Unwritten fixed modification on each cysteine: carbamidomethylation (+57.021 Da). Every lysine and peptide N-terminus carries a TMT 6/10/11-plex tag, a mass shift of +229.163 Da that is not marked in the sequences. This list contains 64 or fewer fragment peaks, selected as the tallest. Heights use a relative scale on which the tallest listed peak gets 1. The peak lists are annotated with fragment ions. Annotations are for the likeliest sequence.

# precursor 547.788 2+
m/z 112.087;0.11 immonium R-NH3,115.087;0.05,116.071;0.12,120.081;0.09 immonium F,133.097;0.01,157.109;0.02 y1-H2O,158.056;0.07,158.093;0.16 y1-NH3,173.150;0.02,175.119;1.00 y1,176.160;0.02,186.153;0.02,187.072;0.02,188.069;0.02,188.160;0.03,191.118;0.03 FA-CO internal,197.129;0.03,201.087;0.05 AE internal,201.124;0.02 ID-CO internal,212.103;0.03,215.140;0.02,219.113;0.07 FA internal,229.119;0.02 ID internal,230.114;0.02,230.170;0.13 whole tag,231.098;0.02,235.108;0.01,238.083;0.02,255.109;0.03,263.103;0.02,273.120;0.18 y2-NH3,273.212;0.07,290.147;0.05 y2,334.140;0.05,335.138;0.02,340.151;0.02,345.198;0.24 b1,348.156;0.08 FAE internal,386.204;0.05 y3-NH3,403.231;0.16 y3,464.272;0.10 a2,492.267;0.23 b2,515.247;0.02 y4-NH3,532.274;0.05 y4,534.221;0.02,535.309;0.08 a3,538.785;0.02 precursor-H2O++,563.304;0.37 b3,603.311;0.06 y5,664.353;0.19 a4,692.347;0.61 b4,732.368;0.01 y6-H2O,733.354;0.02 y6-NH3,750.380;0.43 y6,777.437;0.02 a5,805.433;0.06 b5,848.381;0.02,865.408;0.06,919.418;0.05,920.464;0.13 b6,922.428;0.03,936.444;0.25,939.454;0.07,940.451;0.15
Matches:
  DFAEIDR [0.99]
Modified residues: only the fixed ones; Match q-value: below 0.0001; Order not fixed by the main ion series: none

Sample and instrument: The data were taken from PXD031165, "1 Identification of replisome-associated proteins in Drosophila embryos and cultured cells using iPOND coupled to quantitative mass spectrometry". Biological source: Drosophila melanogaster. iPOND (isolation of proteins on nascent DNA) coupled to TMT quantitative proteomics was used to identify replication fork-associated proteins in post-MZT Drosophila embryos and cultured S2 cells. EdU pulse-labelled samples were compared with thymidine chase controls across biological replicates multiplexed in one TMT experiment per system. Sample conditions: extract: iPOND streptavidin pull-down of EdU-labelled nascent chromatin; multiplexed conditions: EdU pulse and thymidine chase replicates. Digestion was done with trypsin. Peptides were fragmented with HCD.